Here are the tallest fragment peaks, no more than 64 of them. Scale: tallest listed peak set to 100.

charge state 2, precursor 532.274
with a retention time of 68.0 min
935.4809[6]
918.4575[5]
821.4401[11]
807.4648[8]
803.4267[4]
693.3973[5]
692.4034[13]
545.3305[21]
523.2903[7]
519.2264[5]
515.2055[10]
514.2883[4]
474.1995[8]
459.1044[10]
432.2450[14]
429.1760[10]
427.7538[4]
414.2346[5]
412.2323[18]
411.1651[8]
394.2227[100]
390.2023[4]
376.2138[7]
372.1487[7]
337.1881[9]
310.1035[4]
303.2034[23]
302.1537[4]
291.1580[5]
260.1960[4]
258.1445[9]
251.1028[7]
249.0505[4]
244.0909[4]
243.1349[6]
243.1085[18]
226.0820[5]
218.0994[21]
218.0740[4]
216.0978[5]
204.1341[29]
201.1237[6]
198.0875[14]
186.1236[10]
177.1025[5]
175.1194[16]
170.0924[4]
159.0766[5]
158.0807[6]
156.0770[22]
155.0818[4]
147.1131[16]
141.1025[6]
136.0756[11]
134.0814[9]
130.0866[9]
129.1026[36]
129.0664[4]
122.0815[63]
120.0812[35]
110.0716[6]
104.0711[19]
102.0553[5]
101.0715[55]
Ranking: {"[Carbamidomethyl]-ANEFLEVGK": "85%"}
Mods: carbamidomethylation on the N-terminus
Calculated mass: 1062.5346 Da
Share of listed intensity explained: 41%
Bond coverage: 8 of 8
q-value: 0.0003
Source protein: Eukaryotic translation initiation factor 3 subunit A (EIF3A, Q14152)
Protein positions: 15-23
Species: Homo sapiens
Labelled peaks: {"y1": 147.11, "y2": 204.13, "y3": 303.20, "y4": 432.25, "y5": 545.33, "y6": 692.40, "y7": 821.44, "y8": 935.48, "b1": 129.07, "b2": 243.11, "b3": 372.15, "b4": 519.23, "y1-H2O": 129.10, "y1-NH3": 130.09, "y2-H2O": 186.12, "y4-H2O": 414.23, "y7-H2O": 803.43, "y8-NH3": 918.46, "b2-NH3": 226.08, "a1": 101.07, "int. EFL": 390.20, "E immonium": 102.06, "F immonium": 120.08}

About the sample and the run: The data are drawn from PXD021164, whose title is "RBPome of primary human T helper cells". The sample was sourced from Homo sapiens. The sample: material: CD4+ T helper cells (TH0 culture); treatment: UV crosslinking; extract: oligo-dT RNA interactome capture eluate, RNase treated. Proteins were cut into peptides with trypsin. Spectra were recorded on Q Exactive HF using HCD fragmentation.